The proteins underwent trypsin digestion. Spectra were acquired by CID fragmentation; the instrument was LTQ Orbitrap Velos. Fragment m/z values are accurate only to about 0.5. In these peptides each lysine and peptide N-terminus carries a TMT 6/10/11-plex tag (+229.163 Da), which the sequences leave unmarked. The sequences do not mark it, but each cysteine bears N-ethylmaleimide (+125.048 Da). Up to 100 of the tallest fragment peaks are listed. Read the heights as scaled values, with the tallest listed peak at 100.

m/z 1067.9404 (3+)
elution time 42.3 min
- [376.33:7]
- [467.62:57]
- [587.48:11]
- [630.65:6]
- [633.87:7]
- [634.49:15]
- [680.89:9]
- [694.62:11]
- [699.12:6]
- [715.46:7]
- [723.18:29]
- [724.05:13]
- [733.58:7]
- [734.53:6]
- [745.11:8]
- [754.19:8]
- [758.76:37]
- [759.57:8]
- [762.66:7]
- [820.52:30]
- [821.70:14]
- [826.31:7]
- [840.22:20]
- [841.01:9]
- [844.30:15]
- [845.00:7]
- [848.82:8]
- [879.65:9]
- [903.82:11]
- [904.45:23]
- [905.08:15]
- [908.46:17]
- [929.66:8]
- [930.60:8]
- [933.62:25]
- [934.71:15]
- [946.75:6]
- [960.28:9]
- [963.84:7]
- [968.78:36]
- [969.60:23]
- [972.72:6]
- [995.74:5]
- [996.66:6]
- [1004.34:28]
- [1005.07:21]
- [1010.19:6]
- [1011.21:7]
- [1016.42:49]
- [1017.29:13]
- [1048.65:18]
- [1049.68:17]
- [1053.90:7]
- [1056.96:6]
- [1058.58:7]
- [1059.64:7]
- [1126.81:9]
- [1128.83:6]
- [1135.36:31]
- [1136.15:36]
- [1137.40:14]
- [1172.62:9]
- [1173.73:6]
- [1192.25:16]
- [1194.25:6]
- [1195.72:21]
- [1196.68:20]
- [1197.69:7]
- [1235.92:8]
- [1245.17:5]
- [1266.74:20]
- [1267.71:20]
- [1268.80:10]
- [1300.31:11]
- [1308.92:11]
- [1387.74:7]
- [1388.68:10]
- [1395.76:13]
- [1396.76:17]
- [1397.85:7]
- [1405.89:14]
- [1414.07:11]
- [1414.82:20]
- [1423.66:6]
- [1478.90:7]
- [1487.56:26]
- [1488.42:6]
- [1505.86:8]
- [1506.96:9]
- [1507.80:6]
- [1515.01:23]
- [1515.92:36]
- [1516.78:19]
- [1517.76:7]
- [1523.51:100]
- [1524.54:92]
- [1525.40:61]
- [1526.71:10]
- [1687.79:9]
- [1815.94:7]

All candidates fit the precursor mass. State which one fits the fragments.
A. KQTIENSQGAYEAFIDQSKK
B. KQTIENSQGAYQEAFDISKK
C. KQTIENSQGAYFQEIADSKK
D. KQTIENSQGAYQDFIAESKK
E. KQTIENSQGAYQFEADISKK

Pick B, KQTIENSQGAYQEAFDISKK.

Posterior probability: 99%
What each peak is: y1+ = 376.33, y4++ = 467.62, b1+ = 587.48, y7++ = 633.87, b8++ = 694.62, b9++ = 723.18, y2+ = 733.58, b10++ or y16+++ = 758.76, y9++ = 762.66, y3+ = 820.52, y3+ M+1 = 821.70, b11++ = 840.22, y10++ = 844.30, y11++ = 879.65, b12++ = 904.45, y12++ = 908.46, b4+ = 929.66, y4+ = 933.62, y4+ M+1 = 934.71, b13++ = 968.78, b14++ = 1004.34, y5+ = 1048.65, b5+ = 1058.58, b16++ = 1135.36, b6+ = 1172.62, b6+ M+1 = 1173.73, y6+ = 1195.72, y6+ M+1 = 1196.68, y7+ = 1266.74, y7+ M+1 = 1267.71, b8+ = 1387.74, y8+ = 1395.76, b19++ = 1414.07, y9-H2O+ = 1505.86, b10+ = 1515.92, b10+ M+1 = 1516.78